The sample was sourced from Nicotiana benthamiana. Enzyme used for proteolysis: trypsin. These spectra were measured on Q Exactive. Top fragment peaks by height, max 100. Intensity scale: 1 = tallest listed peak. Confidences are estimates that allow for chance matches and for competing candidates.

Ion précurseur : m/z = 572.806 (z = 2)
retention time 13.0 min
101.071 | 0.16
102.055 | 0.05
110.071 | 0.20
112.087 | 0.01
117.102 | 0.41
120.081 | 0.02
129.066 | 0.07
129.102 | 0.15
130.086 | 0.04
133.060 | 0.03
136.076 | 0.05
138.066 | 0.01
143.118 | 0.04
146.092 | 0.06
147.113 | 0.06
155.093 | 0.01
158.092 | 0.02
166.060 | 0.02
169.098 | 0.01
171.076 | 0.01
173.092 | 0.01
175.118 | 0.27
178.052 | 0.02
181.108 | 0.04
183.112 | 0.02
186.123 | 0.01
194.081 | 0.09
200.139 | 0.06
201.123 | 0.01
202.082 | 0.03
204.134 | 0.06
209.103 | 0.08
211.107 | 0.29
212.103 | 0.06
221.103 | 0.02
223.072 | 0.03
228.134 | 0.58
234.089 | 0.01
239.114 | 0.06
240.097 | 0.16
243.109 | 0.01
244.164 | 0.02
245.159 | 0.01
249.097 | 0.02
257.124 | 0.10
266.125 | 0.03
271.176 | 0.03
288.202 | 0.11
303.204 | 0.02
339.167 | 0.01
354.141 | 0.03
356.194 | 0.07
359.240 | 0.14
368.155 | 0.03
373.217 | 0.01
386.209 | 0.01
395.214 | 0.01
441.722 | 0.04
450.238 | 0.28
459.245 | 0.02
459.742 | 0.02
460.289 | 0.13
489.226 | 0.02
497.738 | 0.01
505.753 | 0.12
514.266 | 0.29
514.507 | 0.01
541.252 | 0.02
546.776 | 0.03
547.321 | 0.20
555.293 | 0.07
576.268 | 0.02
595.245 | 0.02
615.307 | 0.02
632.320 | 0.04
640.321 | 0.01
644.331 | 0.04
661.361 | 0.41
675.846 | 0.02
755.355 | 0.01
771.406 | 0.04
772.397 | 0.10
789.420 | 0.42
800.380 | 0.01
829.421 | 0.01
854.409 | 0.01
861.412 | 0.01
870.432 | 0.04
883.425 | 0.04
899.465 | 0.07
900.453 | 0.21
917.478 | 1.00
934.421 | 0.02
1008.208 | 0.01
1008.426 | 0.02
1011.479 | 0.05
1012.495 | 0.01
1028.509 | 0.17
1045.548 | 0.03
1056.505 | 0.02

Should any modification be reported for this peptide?
Modifications to report: none.

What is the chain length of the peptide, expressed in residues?
Length: 10 residues.

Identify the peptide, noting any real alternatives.
VQQQNSTALR, confident, 99%

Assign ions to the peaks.
mz,ion
917.478,y8+
228.134,b2+
789.420,y7+
661.361,y6+
211.107,b2-NH3+
514.266,y9-H2O++
450.238,y8-H2O++
175.118,y1+
900.453,y8-NH3+
547.321,y5+
1028.509,y9-NH3+
101.071,immonium Q
359.240,y3+
460.289,y4+
288.202,y2+
772.397,y7-NH3+
257.124,int QQ
899.465,y8-H2O+
356.194,b3+
200.139,a2+
644.331,y6-NH3+
771.406,y7-H2O+
202.082,int NS
271.176,y2-NH3+
459.245,y8++
158.092,y1-NH3+
386.209,y7-H2O++
112.087,immonium R-NH3
243.109,int QN
395.214,y7++
173.092,int TA
339.167,b3-NH3+

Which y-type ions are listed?
y1, y2, y3, y4, y5, y6, y7 and y8.

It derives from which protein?
Cystathionine gamma-synthase 1, chloroplastic (CGS1, Q9ZPL5, Nicotiana tabacum), residues 409 to 418 (not unique: other genes encoding it, 2).